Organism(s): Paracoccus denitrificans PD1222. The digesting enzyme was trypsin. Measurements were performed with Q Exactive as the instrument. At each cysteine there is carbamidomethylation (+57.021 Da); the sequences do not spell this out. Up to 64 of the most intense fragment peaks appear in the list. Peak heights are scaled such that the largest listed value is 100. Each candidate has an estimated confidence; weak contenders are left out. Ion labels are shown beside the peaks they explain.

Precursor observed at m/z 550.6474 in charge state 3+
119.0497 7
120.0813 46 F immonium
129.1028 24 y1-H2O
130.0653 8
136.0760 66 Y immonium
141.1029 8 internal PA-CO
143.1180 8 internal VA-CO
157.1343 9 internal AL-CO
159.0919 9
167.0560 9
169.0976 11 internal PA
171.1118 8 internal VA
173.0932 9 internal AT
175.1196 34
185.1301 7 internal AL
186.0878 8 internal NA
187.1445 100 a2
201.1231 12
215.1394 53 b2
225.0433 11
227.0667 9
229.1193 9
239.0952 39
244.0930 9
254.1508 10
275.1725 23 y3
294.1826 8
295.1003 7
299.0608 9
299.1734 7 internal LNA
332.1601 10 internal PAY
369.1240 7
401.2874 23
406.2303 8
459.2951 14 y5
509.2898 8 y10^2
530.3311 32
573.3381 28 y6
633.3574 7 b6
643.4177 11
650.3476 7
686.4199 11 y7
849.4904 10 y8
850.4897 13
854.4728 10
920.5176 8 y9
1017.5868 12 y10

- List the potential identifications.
  TLVATFPAYLNALAGK [99%]